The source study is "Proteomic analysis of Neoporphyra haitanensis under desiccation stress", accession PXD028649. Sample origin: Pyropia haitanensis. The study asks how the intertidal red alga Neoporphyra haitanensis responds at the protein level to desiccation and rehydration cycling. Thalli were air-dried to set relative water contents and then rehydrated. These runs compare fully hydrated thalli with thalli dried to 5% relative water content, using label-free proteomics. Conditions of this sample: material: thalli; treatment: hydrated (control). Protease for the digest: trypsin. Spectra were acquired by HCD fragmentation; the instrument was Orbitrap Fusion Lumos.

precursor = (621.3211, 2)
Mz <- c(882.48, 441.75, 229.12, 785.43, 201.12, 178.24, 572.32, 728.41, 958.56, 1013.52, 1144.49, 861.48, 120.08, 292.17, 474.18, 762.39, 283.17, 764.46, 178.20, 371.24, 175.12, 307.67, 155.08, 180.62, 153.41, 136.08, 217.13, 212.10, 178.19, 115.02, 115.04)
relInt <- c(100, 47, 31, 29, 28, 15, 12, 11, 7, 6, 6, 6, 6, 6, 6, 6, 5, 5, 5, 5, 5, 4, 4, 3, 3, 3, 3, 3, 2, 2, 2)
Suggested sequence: DLMPGGVNSPVR
Confidence: firm
Other contenders: n/a
Monoisotopic mass: 1240.6234 Da; Bond coverage: 7 of 11; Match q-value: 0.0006; Observed mass: 1240.628 Da; Specificity: one end was not made by the enzyme; Stretches of unproven order: D1-L2, G6-V7, N8-S9, P10-V11
Annotation: 175.12 -> y1, 371.24 -> y3, 572.32 -> y5, 728.41 -> y7, 785.43 -> y8, 882.48 -> y9, 441.75 -> y9²⁺, 1013.52 -> y10, 229.12 -> b2, 201.12 -> a2, 155.08 -> internal-PG, 212.10 -> internal-PGG